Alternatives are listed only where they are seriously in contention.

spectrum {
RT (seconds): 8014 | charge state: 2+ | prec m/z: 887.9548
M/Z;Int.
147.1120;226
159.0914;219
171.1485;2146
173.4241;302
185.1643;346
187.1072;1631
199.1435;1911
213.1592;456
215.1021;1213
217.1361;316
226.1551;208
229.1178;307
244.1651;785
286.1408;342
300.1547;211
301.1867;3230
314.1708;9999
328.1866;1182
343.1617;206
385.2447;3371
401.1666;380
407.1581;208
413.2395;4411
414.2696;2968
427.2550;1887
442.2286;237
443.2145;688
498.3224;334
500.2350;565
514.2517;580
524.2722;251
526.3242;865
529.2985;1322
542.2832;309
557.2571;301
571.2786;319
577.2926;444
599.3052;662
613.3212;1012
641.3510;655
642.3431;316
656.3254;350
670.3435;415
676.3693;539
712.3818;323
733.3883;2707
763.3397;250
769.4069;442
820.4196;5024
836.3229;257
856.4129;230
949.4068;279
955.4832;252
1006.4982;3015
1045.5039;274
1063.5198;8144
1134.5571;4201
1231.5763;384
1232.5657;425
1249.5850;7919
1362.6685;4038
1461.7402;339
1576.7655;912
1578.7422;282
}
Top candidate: VVDVIDAGWSGFDIGPK (99%)
Modifications: none
Elemental formula: C82H123N19O25
Calculated mass: 1773.8938 Da
Precursor error: +0.7 ppm
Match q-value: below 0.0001
Neutral mass: 1773.895 Da
Peaks accounted for: 314.1708 b3; 1063.5198 y10; 1249.5850 y12; 820.4196 y8; 413.2395 b4; 1134.5571 y11; 1362.6685 y13; 385.2447 a4; 301.1867 y3; 1006.4982 y9; 414.2696 y4; 733.3883 y7; 171.1485 a2; 199.1435 b2; 427.2550 int VDVI; 187.1072 int VD-CO; 529.2985 y5; 215.1021 int VD; 328.1866 int DVI; 1576.7655 y15; 526.3242 b5; 244.1651 y2; 443.2145 int DVID; 641.3510 b6; 676.3693 y6; 213.1592 int VI; 769.4069 b8; 1232.5657 y12-NH3; 1231.5763 y12-H2O; 185.1643 int VI-CO; 286.1408 int DIG; 1461.7402 y14; 712.3818 b7; 229.1178 int ID; 1045.5039 y10-H2O; 955.4832 b9; 147.1120 y1; 159.0914 imm W; 300.1547 int IDA; 226.1551 y2-H2O; 407.1581 int SGFD

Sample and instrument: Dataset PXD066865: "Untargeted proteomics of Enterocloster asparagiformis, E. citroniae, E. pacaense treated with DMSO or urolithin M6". Conditions of this sample: material: cell lysate; treatment: vehicle (DMSO); time: 4 h. For digestion, trypsin was used. Note that the instrument was Orbitrap Fusion.